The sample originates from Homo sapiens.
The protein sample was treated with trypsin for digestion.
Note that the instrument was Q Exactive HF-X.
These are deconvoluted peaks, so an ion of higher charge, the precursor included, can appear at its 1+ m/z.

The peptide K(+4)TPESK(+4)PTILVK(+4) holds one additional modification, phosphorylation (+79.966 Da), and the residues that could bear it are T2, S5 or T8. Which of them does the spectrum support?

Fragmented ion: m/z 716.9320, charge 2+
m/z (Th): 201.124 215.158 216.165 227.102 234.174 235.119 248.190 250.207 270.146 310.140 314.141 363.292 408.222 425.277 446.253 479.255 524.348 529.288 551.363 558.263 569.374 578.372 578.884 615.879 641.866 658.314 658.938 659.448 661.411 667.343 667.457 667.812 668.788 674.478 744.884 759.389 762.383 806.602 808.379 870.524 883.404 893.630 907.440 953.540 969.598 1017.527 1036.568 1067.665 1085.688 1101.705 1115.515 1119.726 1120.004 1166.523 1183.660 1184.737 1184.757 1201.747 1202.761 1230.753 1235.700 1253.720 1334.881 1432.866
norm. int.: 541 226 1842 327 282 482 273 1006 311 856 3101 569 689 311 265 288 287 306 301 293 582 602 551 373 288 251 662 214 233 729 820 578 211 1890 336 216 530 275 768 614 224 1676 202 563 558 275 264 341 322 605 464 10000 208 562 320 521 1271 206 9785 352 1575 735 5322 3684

T2 fits b2 at 314.141, y8 at 893.630 and y10 at 1119.726; the alternative, S5, fails to. The modification must be on T2, not on T8, to fit b2 at 314.141, y6 at 674.478 and y10 at 1119.726. T2 bears the modification, and the peptide is K(+4)T(ph)PESK(+4)PTILVK(+4).

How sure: high, 99%
Ion assignments: 216.165 [b2-H3PO4]; 227.102 [internal PE]; 250.207 [y2]; 314.141 [b2]; 363.292 [y3]; 425.277 [internal PTIL]; 446.253 [internal PESK(+4)]; 479.255 [b8^2]; 524.348 [internal PTILV]; 529.288 [b5-H3PO4]; 551.363 [y10-H2O^2]; 641.866 [b11^2]; 661.411 [b6-H3PO4]; 674.478 [y6]; 759.389 [b6]; 806.602 [y7]; 893.630 [y8]; 1085.688 [b10-H3PO4]; 1101.705 [y10-H2O]; 1119.726 [y10]; 1183.660 [b10]; 1184.757 [b11-H3PO4]; 1202.761 [y11-H3PO4]; 1432.866 [p]